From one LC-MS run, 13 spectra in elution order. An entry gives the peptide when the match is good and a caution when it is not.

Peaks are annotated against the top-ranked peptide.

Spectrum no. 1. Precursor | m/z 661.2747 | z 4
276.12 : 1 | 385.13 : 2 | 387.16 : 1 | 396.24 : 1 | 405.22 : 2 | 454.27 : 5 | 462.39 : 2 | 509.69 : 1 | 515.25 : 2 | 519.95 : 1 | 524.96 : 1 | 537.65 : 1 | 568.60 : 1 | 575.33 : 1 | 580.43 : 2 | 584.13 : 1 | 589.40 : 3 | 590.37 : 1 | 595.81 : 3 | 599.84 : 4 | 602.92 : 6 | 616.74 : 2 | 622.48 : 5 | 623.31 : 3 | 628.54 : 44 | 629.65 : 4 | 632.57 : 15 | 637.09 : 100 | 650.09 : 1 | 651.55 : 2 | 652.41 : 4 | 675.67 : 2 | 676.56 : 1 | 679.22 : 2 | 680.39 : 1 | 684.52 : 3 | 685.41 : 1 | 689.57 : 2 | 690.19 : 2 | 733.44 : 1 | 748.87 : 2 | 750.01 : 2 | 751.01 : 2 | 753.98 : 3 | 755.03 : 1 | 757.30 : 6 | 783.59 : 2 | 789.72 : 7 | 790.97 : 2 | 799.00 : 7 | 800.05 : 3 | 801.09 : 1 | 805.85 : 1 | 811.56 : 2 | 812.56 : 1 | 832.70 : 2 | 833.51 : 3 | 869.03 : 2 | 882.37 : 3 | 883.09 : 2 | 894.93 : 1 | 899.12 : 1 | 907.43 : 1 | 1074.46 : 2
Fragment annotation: -
Best match: unassigned

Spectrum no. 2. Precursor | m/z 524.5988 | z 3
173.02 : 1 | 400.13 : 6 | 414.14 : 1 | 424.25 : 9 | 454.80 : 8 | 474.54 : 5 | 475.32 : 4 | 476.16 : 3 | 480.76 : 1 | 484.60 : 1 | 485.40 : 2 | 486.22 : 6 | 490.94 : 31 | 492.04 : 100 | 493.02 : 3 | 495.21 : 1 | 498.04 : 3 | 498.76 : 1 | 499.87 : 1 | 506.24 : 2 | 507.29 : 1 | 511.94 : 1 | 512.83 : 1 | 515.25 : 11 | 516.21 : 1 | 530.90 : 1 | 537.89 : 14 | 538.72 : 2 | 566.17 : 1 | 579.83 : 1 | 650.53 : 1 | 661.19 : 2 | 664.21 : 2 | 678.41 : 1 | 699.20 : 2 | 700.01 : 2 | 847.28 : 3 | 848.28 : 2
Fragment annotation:
400.13	y3
424.25	b10³⁺ or y10-H2O³⁺
454.80	b7²⁺
474.54	y7²⁺
492.04	precursor-H3PO4³⁺
537.89	b9-H3PO4²⁺
664.21	y5
Best match: RQEPLRQPS(+79.97)PQR
Estimated confidence: 0.85
Not ruled out: another sequence or form, probability 0.15
Modifications: phosphorylation on S9

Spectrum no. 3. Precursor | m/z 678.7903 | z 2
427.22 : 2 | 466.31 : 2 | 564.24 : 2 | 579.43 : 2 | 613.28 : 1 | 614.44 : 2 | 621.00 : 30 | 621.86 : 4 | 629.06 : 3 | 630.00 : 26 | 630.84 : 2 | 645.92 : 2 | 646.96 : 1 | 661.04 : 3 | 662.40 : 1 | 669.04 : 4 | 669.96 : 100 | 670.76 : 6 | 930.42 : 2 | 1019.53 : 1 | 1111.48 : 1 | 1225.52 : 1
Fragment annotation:
427.22	y3
466.31	y4-H3PO4
564.24	y4
579.43	y5-H3PO4
630.00	precursor-H3PO4²⁺
669.96	precursor-H2O²⁺
930.42	b7
Best match: EYEEEIHS(+79.97)LK
Estimated confidence: 0.90
Not ruled out: n/a
Modifications: phosphorylation on S8
Species: Mus musculus

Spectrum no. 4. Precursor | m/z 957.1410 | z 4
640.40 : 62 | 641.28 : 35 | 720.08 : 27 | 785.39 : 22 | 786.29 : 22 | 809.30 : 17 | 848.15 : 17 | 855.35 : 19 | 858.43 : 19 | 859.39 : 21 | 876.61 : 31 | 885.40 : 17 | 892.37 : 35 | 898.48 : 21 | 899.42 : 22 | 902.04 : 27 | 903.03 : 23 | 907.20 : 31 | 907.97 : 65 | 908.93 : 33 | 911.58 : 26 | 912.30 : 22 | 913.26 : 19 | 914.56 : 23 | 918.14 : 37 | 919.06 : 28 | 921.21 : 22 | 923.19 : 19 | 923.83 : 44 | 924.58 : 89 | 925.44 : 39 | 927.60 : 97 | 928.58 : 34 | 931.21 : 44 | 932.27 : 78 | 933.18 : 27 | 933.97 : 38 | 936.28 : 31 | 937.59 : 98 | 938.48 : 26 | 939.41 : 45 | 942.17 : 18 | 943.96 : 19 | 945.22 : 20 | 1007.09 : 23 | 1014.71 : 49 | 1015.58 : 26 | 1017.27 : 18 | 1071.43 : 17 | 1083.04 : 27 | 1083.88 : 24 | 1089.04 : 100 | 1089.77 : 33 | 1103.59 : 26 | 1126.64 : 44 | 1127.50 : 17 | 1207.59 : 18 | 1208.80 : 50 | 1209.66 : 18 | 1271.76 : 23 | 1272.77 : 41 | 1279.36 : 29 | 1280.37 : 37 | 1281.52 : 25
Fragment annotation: -
Best match: unassigned

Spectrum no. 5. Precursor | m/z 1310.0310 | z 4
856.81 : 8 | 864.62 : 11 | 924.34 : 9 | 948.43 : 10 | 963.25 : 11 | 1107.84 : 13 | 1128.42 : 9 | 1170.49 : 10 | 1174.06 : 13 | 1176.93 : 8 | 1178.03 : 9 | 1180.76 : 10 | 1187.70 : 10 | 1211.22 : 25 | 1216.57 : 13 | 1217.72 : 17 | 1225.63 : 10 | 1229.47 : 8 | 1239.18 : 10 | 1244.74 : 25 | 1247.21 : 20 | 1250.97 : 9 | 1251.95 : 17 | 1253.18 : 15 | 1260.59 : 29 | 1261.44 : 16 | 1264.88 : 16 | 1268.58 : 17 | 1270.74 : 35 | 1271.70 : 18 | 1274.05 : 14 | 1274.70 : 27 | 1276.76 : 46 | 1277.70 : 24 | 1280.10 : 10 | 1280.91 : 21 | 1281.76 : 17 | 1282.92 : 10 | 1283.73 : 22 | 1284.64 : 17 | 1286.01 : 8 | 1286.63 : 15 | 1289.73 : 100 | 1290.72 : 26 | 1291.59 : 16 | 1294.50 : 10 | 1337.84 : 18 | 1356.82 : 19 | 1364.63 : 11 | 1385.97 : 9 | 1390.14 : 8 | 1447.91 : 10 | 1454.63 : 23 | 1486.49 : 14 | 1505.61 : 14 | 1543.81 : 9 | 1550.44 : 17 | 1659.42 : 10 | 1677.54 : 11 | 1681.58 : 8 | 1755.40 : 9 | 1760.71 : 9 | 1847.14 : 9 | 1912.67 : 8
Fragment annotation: -
Best match: unknown

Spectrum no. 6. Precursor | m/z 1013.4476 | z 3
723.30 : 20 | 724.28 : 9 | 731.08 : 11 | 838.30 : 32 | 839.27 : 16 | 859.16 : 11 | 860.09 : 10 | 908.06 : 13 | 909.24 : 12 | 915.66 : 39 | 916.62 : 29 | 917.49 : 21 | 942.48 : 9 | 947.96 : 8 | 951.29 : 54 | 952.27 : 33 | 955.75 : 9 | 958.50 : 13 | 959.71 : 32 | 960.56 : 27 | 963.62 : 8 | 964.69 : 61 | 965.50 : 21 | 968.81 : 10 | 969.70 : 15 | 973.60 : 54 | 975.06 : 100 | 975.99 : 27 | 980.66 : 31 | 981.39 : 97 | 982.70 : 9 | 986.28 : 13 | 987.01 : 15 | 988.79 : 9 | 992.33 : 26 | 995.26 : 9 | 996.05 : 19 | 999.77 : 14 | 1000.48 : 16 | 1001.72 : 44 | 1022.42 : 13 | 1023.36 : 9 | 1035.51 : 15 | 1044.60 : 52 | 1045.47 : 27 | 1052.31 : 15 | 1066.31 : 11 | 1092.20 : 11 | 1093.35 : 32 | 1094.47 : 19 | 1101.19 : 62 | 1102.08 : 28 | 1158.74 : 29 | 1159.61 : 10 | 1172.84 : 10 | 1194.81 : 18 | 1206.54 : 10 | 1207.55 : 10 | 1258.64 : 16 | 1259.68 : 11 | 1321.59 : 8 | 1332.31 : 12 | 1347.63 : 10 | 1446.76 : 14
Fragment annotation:
723.30	y6
724.28	y6 iso1
731.08	b14²⁺
838.30	y7
839.27	y7 iso1
908.06	b8 or b17-H2O²⁺
951.29	y8
952.27	y8 iso1
968.81	y18²⁺
973.60	b18²⁺
980.66	precursor-H3PO4³⁺
1022.42	y9
1023.36	y9 iso1
1044.60	b20²⁺
1066.31	y20²⁺
1093.35	y10
1094.47	y10 iso1
1101.19	b21²⁺
1158.74	b22²⁺
1206.54	y11
1258.64	b24²⁺
1321.59	y12
1332.31	b25²⁺
1347.63	y25²⁺ or b13
1446.76	b27²⁺ or y27-H2O²⁺
Best match: KSEPSS(+79.97)PDHGSSAIEQDLAALDAEM(+15.99)TQK
Estimated confidence: 0.65
Not ruled out: KSEPS(+79.97)SPDHGSSAIEQDLAALDAEM(+15.99)TQK, probability 0.20; KS(+79.97)EPSSPDHGSSAIEQDLAALDAEM(+15.99)TQK, probability 0.05

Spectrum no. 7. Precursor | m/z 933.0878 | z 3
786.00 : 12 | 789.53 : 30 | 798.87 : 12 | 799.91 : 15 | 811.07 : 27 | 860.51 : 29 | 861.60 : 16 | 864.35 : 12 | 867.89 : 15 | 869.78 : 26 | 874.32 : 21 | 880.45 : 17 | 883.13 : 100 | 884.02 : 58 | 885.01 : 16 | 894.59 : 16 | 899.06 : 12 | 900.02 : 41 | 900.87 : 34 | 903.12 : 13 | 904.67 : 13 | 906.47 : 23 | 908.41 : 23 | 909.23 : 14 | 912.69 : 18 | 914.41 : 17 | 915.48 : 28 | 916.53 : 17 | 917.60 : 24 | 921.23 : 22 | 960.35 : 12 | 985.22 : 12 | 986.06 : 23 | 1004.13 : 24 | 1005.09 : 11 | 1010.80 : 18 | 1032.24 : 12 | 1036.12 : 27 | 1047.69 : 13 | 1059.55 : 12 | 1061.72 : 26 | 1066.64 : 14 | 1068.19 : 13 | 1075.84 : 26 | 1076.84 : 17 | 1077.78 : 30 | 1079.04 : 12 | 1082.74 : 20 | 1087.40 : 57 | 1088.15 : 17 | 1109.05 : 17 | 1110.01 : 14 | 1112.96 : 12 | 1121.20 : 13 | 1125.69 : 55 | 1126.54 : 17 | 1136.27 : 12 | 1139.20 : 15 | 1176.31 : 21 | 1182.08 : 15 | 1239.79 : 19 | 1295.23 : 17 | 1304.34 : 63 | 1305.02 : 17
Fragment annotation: -
Best match: no confident match

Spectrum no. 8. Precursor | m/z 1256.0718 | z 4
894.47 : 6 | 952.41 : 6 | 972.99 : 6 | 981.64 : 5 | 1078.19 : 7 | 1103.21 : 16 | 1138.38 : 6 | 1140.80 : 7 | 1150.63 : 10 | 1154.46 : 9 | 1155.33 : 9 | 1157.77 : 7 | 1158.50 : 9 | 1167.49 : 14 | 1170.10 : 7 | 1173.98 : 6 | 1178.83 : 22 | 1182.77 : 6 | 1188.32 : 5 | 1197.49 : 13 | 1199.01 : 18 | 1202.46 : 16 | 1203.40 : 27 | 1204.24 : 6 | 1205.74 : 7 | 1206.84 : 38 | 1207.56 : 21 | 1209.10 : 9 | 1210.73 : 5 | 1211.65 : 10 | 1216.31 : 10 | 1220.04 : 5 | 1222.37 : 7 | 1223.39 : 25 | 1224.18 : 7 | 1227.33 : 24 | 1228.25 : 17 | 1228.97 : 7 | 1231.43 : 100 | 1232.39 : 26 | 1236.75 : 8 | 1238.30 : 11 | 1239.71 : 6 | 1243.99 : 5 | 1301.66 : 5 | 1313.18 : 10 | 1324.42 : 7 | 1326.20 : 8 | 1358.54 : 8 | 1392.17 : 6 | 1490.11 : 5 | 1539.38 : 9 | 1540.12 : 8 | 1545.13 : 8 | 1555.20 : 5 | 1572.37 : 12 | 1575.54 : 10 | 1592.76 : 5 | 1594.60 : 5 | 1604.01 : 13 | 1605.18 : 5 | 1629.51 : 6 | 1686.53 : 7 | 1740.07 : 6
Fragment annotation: -
Best match: not identified

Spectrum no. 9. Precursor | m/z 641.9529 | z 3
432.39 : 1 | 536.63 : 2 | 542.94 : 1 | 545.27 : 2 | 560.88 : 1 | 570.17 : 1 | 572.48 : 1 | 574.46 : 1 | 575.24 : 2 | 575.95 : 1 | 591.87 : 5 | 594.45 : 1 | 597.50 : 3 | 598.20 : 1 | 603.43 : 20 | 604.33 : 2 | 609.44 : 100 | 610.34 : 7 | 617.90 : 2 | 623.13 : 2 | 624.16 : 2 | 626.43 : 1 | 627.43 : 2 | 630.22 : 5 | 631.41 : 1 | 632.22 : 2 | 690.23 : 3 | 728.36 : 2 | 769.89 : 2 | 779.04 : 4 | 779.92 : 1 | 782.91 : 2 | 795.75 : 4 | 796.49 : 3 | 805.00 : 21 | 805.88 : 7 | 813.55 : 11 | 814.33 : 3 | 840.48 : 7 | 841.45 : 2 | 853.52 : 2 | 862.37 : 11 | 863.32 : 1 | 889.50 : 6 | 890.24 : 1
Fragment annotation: -
Best match: none found

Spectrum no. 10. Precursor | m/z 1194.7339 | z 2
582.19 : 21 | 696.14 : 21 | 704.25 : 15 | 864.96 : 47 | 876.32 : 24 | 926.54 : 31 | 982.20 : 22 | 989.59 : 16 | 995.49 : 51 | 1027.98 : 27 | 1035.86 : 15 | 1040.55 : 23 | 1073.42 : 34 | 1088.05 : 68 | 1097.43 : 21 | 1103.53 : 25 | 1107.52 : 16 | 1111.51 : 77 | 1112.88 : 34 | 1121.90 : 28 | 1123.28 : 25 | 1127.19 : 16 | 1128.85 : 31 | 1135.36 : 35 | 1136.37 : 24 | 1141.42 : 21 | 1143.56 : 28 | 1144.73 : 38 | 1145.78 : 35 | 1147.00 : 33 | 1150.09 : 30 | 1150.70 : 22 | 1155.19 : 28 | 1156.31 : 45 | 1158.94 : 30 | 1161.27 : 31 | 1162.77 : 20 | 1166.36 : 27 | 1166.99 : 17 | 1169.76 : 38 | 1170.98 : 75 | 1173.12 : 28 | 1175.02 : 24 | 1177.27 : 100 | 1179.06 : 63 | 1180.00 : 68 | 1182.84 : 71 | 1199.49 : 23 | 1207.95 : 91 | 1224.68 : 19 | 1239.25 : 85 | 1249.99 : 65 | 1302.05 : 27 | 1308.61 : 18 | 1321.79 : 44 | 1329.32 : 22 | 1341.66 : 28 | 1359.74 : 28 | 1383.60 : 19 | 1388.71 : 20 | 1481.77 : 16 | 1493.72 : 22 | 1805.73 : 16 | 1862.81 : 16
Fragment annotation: -
Best match: unassigned

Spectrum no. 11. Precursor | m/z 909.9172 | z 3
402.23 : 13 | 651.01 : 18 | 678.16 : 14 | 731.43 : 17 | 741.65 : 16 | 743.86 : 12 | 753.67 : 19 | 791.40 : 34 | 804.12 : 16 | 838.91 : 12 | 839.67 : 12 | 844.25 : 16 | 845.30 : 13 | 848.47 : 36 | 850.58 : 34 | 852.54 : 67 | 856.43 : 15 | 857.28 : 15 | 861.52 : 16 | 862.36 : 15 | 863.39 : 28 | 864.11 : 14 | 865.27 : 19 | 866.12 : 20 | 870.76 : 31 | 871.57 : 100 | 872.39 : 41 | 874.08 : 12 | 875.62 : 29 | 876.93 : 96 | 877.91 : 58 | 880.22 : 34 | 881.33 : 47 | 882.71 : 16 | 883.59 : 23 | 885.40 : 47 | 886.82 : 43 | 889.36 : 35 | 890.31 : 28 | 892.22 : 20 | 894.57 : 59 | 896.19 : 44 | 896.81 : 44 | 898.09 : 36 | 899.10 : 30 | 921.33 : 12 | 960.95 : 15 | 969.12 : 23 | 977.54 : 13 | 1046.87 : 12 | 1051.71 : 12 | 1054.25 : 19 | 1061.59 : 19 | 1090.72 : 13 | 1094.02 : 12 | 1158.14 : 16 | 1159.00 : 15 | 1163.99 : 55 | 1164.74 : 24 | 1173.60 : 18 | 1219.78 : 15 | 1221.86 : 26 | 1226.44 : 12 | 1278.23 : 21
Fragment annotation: -
Best match: no peptide assigned

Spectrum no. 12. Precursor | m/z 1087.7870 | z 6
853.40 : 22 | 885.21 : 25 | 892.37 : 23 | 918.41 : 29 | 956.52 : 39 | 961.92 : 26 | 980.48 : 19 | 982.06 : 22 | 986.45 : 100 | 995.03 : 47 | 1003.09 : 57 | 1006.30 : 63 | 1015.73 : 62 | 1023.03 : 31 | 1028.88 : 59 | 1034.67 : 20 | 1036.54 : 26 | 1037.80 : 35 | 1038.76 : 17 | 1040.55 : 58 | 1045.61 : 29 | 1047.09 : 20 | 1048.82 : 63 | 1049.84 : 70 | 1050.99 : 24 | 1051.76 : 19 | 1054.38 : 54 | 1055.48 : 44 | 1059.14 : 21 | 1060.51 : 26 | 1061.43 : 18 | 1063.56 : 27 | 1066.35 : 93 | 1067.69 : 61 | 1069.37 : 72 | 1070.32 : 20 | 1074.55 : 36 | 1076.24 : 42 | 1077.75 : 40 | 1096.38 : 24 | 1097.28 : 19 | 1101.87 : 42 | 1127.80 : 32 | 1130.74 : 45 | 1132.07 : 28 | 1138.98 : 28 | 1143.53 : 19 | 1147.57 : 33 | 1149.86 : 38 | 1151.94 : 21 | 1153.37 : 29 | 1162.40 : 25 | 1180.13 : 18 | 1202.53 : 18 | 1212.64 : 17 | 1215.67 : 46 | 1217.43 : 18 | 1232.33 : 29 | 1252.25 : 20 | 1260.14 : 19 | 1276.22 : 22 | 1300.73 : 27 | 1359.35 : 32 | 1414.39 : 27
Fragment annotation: -
Best match: no confident match

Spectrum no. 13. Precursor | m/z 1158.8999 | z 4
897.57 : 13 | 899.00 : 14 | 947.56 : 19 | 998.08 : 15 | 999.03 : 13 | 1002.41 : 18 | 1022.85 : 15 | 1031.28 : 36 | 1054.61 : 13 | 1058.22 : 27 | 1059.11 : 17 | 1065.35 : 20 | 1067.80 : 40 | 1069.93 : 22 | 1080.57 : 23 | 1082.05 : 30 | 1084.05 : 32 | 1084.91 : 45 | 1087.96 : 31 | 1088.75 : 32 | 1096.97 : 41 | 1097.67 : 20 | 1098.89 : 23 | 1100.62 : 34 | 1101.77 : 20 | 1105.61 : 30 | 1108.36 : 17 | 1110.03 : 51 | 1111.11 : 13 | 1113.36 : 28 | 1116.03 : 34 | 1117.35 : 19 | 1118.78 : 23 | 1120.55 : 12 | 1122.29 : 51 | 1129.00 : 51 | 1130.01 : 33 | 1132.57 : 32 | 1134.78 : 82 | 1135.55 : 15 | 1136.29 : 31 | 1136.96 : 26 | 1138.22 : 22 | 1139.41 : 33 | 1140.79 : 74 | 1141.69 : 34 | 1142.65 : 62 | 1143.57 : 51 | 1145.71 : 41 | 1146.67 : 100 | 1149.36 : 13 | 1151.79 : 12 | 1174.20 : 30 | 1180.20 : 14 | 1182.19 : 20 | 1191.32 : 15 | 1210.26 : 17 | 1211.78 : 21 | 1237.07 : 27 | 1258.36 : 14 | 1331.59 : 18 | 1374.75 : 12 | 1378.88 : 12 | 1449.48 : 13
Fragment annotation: -
Best match: no peptide assigned

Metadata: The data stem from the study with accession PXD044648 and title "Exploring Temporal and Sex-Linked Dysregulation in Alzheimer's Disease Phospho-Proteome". The sample analysed here came from Mus musculus. Recorded for this sample: material: hippocampus; time: 9 months of age; extract: TiO2-enriched phosphopeptides. The proteins were cleaved with trypsin. The peptide ions were fragmented by CID; the mass spectrometer was LTQ Orbitrap Elite. Expect fragment mass errors of up to 0.5 m/z.